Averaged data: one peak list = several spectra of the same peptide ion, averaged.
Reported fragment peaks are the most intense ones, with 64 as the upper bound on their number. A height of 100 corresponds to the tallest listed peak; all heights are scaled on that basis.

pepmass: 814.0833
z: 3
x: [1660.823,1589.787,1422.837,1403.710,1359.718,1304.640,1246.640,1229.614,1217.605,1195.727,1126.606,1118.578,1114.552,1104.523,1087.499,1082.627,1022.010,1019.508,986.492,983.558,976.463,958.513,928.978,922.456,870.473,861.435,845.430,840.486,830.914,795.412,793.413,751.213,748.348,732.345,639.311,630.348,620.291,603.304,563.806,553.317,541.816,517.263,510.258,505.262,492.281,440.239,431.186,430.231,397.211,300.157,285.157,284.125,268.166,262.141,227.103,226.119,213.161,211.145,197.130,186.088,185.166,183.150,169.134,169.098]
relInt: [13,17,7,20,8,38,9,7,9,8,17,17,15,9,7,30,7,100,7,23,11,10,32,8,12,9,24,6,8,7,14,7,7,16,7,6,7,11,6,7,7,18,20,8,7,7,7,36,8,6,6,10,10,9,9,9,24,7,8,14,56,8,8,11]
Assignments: y(2)+ 262.141 | y(4)+ 505.262 | y(5)+ 620.291 | y(6)+ 748.348 | y(7)+ 861.435 | y(8)+ 976.463 | y(9)+ 1104.523 | y(10)+ 1217.605 | y(11)+ 1304.640 | y(12)+ 1403.710 | y(13)+ 1589.787 | y(14)+ 1660.823 | y(14)++ 830.914 | y(16)++ 928.978 | y(17)++ 986.492 | y(18)++ 1022.010 | y(20)++ 1114.552 | b(2)+ 213.161 | y(9)-NH3+ 1087.499 | a(2)+ 185.166 | internal PV-CO 169.134 | internal GQ 186.088 | internal PV 197.130 | internal PVA 268.166 | internal ADP 284.125 | internal VGQ 285.157 | internal PVAWV 553.317
Leading candidate: IVGQADPVAWVSLQDIQDKDDK (99%)
Modifications: none
Molecular formula: C107H170N28O37
Monoisotopic mass: 2439.2282 Da
Cleavages seen: 16 of 21
Order not shown by the fragments: I1-V2, G3-Q4, P7-V8, K19-D20, D21-K22

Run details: Species sampled: Escherichia coli. These are HCD spectra.